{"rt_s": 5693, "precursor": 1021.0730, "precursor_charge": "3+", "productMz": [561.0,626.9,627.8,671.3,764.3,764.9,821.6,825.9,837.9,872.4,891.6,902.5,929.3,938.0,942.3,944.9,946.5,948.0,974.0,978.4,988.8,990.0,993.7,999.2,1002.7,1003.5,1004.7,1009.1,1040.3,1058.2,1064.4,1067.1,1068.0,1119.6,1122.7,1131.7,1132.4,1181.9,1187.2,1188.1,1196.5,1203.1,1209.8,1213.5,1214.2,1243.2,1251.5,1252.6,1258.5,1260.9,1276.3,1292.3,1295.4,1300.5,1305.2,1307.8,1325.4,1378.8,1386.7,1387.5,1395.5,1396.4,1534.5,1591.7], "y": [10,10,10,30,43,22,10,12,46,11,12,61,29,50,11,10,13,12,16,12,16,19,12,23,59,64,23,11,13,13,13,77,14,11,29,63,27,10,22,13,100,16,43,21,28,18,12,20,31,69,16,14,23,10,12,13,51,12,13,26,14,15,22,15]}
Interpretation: EN[Ammonia-loss]GEEEEEEEAEFGEEDLFHQQGDPR [70%]
Neutral mass: 3060.197 Da
Labelled peaks: 671.3 -> b6; 764.3 -> y13^2; 837.9 -> y14^2; 902.5 -> y15^2; 929.3 -> b8; 938.0 -> y16^2; 974.0 -> b17-18^2; 1002.7 -> y17^2; 1040.3 -> b9-18; 1058.2 -> b9 or y18-18^2; 1067.1 -> y18^2; 1131.7 -> y19^2; 1181.9 -> b20^2; 1187.2 -> y20-18^2 or b10; 1196.5 -> y20^2; 1258.5 -> b11; 1260.9 -> y21^2; 1325.4 -> y22^2; 1386.7 -> b24-18^2; 1387.5 -> b12; 1395.5 -> b24^2; 1534.5 -> b13; 1591.7 -> b14

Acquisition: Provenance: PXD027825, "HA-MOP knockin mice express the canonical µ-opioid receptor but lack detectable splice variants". The sample was taken from Mus musculus. Digestion protease: trypsin. Run on LTQ Orbitrap Velos, fragmented with CID. Fragment tolerance: 0.5 m/z.